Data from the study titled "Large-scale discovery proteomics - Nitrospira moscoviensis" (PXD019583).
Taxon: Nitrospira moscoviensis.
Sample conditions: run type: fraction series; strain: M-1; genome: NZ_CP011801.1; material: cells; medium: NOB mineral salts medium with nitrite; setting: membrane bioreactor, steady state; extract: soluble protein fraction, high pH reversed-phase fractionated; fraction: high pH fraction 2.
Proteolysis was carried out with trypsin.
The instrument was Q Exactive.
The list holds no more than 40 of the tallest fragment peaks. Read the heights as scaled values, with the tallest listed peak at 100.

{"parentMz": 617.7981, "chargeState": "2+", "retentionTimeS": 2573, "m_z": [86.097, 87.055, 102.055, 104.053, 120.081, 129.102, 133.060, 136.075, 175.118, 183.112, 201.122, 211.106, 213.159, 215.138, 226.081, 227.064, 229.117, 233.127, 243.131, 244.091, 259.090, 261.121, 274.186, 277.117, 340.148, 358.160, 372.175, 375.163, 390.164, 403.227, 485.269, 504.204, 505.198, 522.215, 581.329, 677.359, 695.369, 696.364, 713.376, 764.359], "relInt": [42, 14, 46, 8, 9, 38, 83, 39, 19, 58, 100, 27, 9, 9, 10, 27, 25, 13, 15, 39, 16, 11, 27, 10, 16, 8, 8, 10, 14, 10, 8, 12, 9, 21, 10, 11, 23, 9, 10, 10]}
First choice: EVELKNPYEN (firm, 99%)
Precursor mass error: -4.9 ppm
Bond coverage: 5 of 9
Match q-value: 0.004
Source protein: Chaperonin GroEL (groEL, A0A0K2G9S5)
Position in protein: 58-67
Taxon: Nitrospira moscoviensis
Measured neutral mass: 1233.582 Da
Stretches of unproven order: E1-V2, K5-N6, P7-E9
Fragment matches: 133.060 y(1) +N; 522.215 y(4) +PYE; 764.359 y(6) +KN; 229.117 b(2) +EV; 358.160 b(3) +E; 713.376 b(6) +LKN; 244.091 y(2)-H2O; 504.204 y(4)-H2O; 505.198 y(4)-NH3; 211.106 b(2)-H2O; 340.148 b(3)-H2O; 581.329 b(5)-H2O; 695.369 b(6)-H2O; 696.364 b(6)-NH3; 102.055 a(1); 201.122 a(2); 215.138 internal EL-CO; 233.127 internal PY-CO; 243.131 internal EL; 261.121 internal PY; 375.163 internal NPY; 390.164 internal PYE; 485.269 internal ELKN; 86.097 L/I immonium; 87.055 N immonium; 136.075 Y immonium